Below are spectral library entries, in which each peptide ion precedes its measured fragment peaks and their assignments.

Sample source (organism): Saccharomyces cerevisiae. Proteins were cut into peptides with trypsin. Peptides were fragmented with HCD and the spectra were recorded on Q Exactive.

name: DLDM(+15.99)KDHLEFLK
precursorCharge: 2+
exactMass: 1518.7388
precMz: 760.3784
Mz: [110.0719, 120.0814, 129.1024, 130.0866, 147.1130, 183.1133, 201.1235, 229.1185, 233.1651, 244.1293, 260.1971, 263.0698, 339.1676, 344.1454, 407.2656, 536.3076, 556.8102, 557.2337, 557.7480, 573.2724, 588.8071, 598.7807, 614.3192, 616.7842, 630.7824, 637.3153, 646.3210, 649.3889, 655.8267, 670.3016, 670.8608, 673.3231, 687.3239, 702.8666, 705.3230, 706.9275, 719.3752, 719.8709, 728.3777, 734.2979, 751.3723, 751.8713, 753.3511, 770.3807, 786.4506, 840.4297, 852.4165, 883.4568, 901.4738, 906.4491, 977.4805, 984.4380, 1029.5748, 1030.5454, 1049.4871, 1064.5289, 1113.4783, 1178.5640, 1179.5531, 1196.5461, 1260.5670, 1291.6246, 1309.6207, 1373.6351]
rel: [5, 7, 22, 11, 26, 4, 30, 10, 5, 7, 17, 5, 10, 13, 20, 12, 14, 6, 4, 4, 20, 4, 10, 5, 15, 4, 21, 8, 4, 4, 7, 6, 9, 11, 5, 6, 8, 9, 100, 4, 16, 22, 15, 5, 14, 15, 4, 4, 16, 4, 4, 6, 10, 5, 5, 4, 9, 6, 5, 5, 7, 4, 4, 6]
label: ["Imm-H", "Imm-F", "y1-H2O", "y1-NH3", "y1", null, "a2", "b2", null, "internal-KD", "y2", "internal-DM(+15.99)", null, "b3", "y3", "y4", "y9-CH4SO^2", null, null, null, "y9^2", null, "y10-CH4SO^2", null, "b10^2", "y10-H2O^2", "y10^2", "y5", null, "b6-CH4SO", "y11-CH4SO^2", null, "b11^2", "y11^2", null, null, null, null, "p-CH4SO^2", "b6", "p-H2O^2", "p-NH3^2", null, null, "y6", null, null, "y7-H2O", "y7", null, null, "b8", "y8", null, "b9-CH4SO", null, "b9", null, null, null, "b10", "y10", null, "b11"]
P(correct): 99%

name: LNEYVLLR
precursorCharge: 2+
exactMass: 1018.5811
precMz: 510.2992
Mz: [72.0817, 74.0609, 84.0453, 84.0816, 86.0972, 87.0562, 96.8788, 101.0715, 102.0557, 110.0717, 115.0871, 120.0812, 129.0663, 129.1026, 130.0655, 130.0866, 136.0760, 141.1027, 147.1132, 159.0921, 170.0603, 173.1287, 175.1193, 183.1126, 185.1655, 200.1395, 201.1238, 211.1077, 212.1030, 217.1338, 228.1347, 244.0933, 271.1767, 272.1745, 279.1350, 288.2027, 335.0991, 340.1506, 345.2254, 357.1765, 401.2874, 436.2535, 446.2731, 456.1044, 457.2068, 460.2504, 475.2205, 500.3563, 500.7710, 547.3188, 588.3090, 659.3449, 660.4090, 663.4206, 685.2242, 702.3989, 703.4041, 722.3795, 730.3784, 774.4555, 775.4410, 792.4623, 889.4704, 906.5056]
rel: [15, 4, 6, 7, 100, 4, 2, 4, 5, 4, 3, 17, 3, 12, 4, 3, 15, 3, 7, 3, 4, 8, 13, 7, 3, 3, 5, 7, 3, 2, 17, 5, 2, 2, 4, 5, 2, 3, 6, 3, 13, 7, 2, 3, 2, 2, 6, 20, 2, 4, 6, 4, 2, 16, 3, 2, 3, 2, 2, 5, 3, 21, 3, 10]
label: ["Imm-V", null, "Imm-E-H2O", null, "Imm-L/I", "Imm-N", null, null, "Imm-E", null, null, null, null, null, null, null, "Imm-Y", null, null, null, null, null, "y1", null, null, "a2", null, "b2-NH3", null, null, "b2", "internal-NE", "y2-NH3", null, null, "y2", null, "b3-NH3", null, "b3", "y3", null, null, null, null, null, null, "y4", null, null, null, null, null, "y5", null, null, null, null, null, "y6-H2O", "y6-NH3", "y6", "y7-NH3", "y7"]
P(correct): 99%

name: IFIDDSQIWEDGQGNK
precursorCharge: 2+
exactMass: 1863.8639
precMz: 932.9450
Mz: [129.1023, 136.0754, 147.1125, 157.0609, 159.0922, 172.5848, 173.1282, 183.1123, 185.1651, 219.1487, 228.1354, 229.1194, 233.1649, 243.6019, 261.1596, 503.2590, 506.2598, 618.2842, 619.3786, 744.8476, 747.3292, 818.8856, 834.4088, 863.4476, 864.4568, 916.3842, 1046.4828, 1049.5168, 1165.5546, 1184.7241, 1266.6346, 1319.5807, 1366.6470, 1491.6364, 1604.7169, 1801.8624]
rel: [30, 25, 33, 25, 22, 21, 74, 32, 25, 54, 23, 25, 95, 21, 100, 43, 26, 28, 33, 25, 49, 36, 31, 32, 33, 35, 38, 31, 29, 30, 36, 29, 51, 48, 46, 60]
label: ["y1-H2O", null, "y1", null, "Imm-W", null, null, null, null, null, null, null, "a2", null, "b2", "y5", null, "y6", null, null, "y7", null, null, null, null, "y8-NH3", "y9", null, null, null, null, null, null, "y13", "b14", null]
P(correct): 99%

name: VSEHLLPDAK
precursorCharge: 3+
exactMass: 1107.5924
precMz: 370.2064
Mz: [83.0498, 84.0452, 84.0816, 86.0972, 87.0558, 91.0582, 101.0604, 101.0712, 110.0719, 120.0813, 123.0809, 129.1025, 130.0868, 136.0760, 143.1182, 147.1129, 171.1130, 175.1196, 189.0878, 196.0605, 200.1394, 201.1233, 209.1035, 213.0873, 218.1503, 223.1090, 235.1445, 237.1236, 246.1817, 249.0979, 251.1501, 253.1284, 265.1187, 284.1242, 285.0101, 303.2138, 324.1010, 326.1963, 328.1652, 329.1949, 331.6843, 336.1303, 354.1405, 355.0703, 364.2353, 372.1665, 397.2332, 409.2456, 415.2162, 428.7188, 430.2300, 453.2077, 467.2258, 476.2615, 505.2692, 543.3110, 566.2927, 576.3139, 580.3094, 619.3162, 656.3968, 662.3649, 732.3980, 792.3950]
rel: [6, 15, 40, 87, 7, 10, 48, 6, 34, 16, 8, 55, 19, 57, 33, 50, 5, 13, 10, 6, 25, 6, 14, 22, 100, 6, 6, 49, 13, 7, 9, 26, 8, 6, 41, 14, 6, 6, 14, 8, 10, 8, 28, 88, 6, 7, 36, 11, 6, 13, 41, 6, 27, 15, 48, 19, 9, 8, 27, 14, 19, 18, 6, 13]
label: [null, "Imm-E-H2O", "Imm-K-NH3", "Imm-L/I", null, null, null, null, "Imm-H", null, null, "y1-H2O", "y1-NH3", null, null, "y1", null, null, null, null, "y2-H2O", "y2-NH3", null, null, "y2", null, null, null, null, null, null, null, null, "internal-PDA", null, null, null, null, null, null, null, "internal-SEH-H2O", "internal-SEH", null, "internal-HLL", null, "y7^2", null, null, null, "y4", "b4", "internal-SEHL", null, "y9^2", "y5", "b5", null, null, null, "y6", null, null, null]
P(correct): 99%

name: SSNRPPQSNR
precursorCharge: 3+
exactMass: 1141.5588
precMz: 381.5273
Mz: [84.0453, 84.0816, 86.0925, 86.0973, 87.0561, 101.0717, 102.0555, 110.0718, 112.0876, 129.0661, 129.1025, 130.0867, 131.1183, 136.0760, 138.0659, 147.0768, 147.1129, 155.0822, 156.0771, 158.0925, 171.0764, 175.0716, 175.1194, 205.6128, 207.1134, 218.1499, 221.1032, 235.0264, 242.1503, 253.0933, 254.1245, 267.0906, 268.9582, 271.1509, 271.6384, 312.1785, 315.1529, 317.1822, 341.4992, 349.6829, 353.1864, 358.1825, 366.6938, 371.7127, 372.2061, 376.1942, 427.7332, 445.2165, 476.2411, 477.2286, 484.7553, 490.2380, 504.2495, 510.7505, 519.2552, 525.2539, 528.2718, 533.2645, 576.2929, 601.3044, 623.3220, 630.2862, 647.3113, 698.3604]
rel: [12, 26, 4, 38, 5, 4, 15, 29, 3, 12, 27, 6, 12, 3, 4, 29, 21, 3, 10, 3, 3, 16, 9, 3, 3, 6, 3, 6, 7, 4, 5, 8, 3, 5, 4, 3, 5, 6, 4, 6, 3, 3, 4, 9, 3, 12, 13, 3, 14, 4, 100, 5, 3, 4, 37, 3, 63, 13, 3, 5, 5, 7, 8, 12]
label: ["Imm-Q-NH3", null, null, null, "Imm-N", "Imm-Q", null, null, "Imm-R-NH3", null, null, null, null, null, null, "a2", null, null, null, "y1-NH3", null, "b2", "y1", null, null, null, null, null, null, null, null, null, null, "y2-H2O", "b5^2", null, null, null, null, "y6^2", null, "y3-H2O", null, null, null, "y3", "y7^2", "b4", "y8-NH3^2", null, "y8^2", null, "y4", null, null, null, "y9^2", null, null, "y5", null, null, null, "y6"]
P(correct): 99%